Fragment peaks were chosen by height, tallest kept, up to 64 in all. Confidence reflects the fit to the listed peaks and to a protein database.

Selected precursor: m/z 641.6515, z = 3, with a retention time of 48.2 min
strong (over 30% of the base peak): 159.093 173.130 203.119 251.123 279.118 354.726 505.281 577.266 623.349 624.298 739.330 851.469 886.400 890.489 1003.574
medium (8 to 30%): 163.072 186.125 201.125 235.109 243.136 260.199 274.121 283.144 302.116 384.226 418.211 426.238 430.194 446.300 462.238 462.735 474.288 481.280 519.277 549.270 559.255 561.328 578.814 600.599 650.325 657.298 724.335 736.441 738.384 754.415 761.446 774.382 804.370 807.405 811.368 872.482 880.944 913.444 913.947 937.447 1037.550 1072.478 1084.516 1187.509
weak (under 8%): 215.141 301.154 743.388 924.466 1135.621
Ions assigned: {"y2 +SG": 163.072, "y6": 624.298, "y7 +D": 739.330, "y8 +F": 886.400, "y9 +W": 1072.478, "y10 +D": 1187.509, "y17 2+": 913.444, "b5": 481.280, "b7 +AA": 623.349, "b8 +I": 736.441, "b9 +D": 851.469, "b9 2+": 426.238, "b10 +W": 1037.550, "b10 2+": 519.277, "b12 2+ +FD": 650.325, "b15 2+ +GKE": 807.405, "b16 2+ +F": 880.944, "b17 2+ +S": 924.466, "y5-H2O": 549.270, "internal DGK": 301.154, "internal PSAK": 384.226, "internal DGKE": 430.194, "internal GKEF": 462.238, "W immonium": 159.093, "y17 2+ M+1": 913.947}
Assignment: PPSAKAAIDWFDGKEFSG
Probability correct: 99%
Modifications: none | Monoisotopic mass: 1921.9210 Da | Explained intensity: 38% | Backbone bonds with an ion: 11 of 17 | Measured neutral mass: 1921.933 Da

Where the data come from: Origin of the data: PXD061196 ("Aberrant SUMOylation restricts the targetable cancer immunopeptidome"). Sample from Homo sapiens. Experimental condition: strain: Karpas-1106P; material: cells (cell line); health: primary mediastinal large B-cell lymphoma; extract: HLA class-I bound peptides (W6/32 immunopurification). No protease step here; the peptides were measured undigested. Spectra were acquired by HCD fragmentation; the instrument was Q Exactive.